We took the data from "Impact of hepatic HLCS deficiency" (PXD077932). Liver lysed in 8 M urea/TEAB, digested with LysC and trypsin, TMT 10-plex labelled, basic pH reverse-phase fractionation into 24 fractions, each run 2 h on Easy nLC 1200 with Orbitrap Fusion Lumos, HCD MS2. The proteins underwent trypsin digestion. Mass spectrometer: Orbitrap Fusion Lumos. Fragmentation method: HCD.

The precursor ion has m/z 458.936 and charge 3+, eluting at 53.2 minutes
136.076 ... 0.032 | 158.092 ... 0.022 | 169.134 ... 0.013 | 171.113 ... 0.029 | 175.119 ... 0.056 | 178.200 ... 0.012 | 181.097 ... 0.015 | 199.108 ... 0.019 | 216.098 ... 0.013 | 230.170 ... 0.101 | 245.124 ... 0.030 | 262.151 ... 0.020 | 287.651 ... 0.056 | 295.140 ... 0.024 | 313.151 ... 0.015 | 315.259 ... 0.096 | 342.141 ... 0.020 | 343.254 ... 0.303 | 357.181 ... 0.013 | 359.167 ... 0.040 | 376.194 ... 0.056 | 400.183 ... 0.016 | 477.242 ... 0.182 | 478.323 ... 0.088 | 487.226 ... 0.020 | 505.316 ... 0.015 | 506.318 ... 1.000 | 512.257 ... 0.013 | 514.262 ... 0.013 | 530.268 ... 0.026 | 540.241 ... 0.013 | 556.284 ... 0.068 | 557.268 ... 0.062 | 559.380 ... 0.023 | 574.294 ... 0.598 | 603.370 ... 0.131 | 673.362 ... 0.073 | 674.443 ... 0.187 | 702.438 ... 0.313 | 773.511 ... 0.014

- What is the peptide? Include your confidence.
  [TMT6plex]-LYPVVPTNSR
How sure: confident

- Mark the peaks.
  136.076: Y immonium | 158.092: y1-NH3 | 171.113: internal PT-CO | 175.119: y1 | 181.097: internal PT-H2O | 199.108: internal PT | 216.098: internal TN | 230.170: intact tag | 245.124: y2-NH3 | 262.151: y2 | 287.651: y5^2 | 295.140: internal PTN-H2O | 313.151: internal PTN | 315.259: a1 | 343.254: b1 | 359.167: y3-NH3 | 376.194: y3 | 400.183: internal PTNS | 477.242: y4 | 478.323: a2 | 506.318: b2 | 556.284: y5-H2O | 557.268: y5-NH3 | 574.294: y5 | 603.370: b3 | 673.362: y6 | 674.443: a4 | 702.438: b4

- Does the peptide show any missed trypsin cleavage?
  No.